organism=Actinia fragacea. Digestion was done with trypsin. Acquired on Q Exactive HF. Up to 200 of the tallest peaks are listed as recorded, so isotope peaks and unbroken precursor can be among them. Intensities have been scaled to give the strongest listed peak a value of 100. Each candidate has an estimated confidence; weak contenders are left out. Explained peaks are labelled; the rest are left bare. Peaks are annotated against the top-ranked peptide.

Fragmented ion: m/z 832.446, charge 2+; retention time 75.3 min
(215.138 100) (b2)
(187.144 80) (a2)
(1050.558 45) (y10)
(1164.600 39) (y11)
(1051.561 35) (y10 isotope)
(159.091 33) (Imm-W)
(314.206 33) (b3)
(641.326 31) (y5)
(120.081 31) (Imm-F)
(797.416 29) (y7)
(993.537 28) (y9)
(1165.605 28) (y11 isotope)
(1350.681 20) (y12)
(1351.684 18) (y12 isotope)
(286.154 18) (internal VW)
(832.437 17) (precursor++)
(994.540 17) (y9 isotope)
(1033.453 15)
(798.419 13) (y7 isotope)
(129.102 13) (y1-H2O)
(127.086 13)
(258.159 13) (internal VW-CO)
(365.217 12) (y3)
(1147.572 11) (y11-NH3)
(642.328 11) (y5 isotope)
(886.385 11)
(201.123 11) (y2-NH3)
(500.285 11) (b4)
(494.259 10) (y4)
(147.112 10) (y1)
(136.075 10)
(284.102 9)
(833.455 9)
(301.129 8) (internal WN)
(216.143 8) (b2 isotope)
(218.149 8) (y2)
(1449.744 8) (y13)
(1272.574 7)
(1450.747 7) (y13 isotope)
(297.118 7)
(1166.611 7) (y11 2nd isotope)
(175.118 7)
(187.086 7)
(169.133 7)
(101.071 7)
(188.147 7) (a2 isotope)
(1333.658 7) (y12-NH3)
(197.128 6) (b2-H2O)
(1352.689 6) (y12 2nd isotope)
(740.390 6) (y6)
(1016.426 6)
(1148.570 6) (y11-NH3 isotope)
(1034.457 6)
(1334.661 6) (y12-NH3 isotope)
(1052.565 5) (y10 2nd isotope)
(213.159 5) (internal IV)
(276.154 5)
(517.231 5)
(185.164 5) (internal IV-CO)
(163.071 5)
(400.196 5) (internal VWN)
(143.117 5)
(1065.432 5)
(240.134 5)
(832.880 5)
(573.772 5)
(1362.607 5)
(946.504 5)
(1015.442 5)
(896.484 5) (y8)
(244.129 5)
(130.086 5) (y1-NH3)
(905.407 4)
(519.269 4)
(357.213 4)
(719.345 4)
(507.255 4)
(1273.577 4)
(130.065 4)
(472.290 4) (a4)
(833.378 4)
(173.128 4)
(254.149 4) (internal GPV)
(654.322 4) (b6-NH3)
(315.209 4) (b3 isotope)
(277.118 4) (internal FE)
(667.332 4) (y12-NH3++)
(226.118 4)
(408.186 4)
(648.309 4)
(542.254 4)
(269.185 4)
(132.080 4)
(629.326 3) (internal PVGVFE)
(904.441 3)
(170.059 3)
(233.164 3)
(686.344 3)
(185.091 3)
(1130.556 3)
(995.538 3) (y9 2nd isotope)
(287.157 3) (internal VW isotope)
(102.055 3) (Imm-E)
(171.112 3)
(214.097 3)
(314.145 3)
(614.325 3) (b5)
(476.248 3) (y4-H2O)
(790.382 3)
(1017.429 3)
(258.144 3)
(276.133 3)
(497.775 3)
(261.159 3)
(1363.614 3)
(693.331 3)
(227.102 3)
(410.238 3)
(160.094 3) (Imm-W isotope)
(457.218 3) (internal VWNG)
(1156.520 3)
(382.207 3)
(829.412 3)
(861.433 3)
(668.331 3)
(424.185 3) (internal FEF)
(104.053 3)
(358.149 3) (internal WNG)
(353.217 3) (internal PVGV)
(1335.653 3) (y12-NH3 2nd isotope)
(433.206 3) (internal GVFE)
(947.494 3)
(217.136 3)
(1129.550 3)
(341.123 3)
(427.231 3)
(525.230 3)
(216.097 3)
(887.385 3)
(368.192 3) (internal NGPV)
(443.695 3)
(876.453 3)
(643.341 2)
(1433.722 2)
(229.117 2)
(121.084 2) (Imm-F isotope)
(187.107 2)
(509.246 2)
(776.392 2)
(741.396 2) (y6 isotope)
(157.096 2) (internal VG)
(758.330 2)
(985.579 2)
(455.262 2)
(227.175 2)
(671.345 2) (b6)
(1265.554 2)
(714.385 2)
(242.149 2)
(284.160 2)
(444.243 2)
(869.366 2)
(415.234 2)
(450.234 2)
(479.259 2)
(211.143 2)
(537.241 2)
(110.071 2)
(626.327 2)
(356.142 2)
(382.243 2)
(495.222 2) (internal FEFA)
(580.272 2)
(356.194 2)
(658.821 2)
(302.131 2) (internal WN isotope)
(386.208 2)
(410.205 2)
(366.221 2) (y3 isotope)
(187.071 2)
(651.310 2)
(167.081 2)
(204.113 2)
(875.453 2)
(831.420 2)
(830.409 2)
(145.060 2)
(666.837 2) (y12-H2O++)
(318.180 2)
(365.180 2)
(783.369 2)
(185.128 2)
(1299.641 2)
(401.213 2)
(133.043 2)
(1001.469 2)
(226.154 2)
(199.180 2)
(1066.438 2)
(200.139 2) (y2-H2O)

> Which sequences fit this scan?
{"TIVWNGPVGVFEFAK": "confident"}

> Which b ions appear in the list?
b2, b3, b4, b5 and b6.

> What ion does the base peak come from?
At m/z 215.138 the ion is b2, which denotes the first 2 residues (TI), charge 1+.

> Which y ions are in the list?
y1, y2, y3, y4, y5, y6, y7, y8, y9, y10, y11, y12 and y13.